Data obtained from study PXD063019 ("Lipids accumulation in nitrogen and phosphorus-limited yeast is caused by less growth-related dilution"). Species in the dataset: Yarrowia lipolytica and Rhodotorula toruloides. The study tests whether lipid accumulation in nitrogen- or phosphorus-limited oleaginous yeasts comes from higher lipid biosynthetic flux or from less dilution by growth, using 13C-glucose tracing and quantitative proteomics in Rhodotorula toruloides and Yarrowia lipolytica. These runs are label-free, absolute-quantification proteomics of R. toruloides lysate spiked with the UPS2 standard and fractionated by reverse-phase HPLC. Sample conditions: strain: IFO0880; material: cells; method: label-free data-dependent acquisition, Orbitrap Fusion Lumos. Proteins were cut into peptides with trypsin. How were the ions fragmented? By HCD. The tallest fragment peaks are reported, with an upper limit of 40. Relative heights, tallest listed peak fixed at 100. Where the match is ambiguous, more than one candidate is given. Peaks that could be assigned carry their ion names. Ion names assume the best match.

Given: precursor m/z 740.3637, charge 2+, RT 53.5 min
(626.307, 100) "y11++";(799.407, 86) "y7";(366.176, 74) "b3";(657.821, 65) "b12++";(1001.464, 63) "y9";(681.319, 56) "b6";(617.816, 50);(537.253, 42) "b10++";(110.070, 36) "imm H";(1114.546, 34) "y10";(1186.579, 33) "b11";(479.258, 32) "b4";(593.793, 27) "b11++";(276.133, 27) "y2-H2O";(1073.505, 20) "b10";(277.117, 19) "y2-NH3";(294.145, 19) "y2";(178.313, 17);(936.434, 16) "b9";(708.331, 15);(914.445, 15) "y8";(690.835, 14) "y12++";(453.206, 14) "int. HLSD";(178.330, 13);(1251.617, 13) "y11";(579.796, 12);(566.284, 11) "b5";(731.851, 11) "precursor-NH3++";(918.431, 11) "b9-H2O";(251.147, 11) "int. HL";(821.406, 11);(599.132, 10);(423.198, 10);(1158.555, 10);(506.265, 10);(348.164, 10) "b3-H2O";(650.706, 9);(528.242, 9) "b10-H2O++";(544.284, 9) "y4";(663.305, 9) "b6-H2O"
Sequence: VEHLSDPASHIQF
Confidence: near certain
Other contenders: none
Modified residues: none
Monoisotopic mass: 1478.7154 Da
Explained intensity: 84%
Bonds covered: 10 of 12
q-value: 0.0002
Measured neutral mass: 1478.713 Da
Termini: one end was not made by the enzyme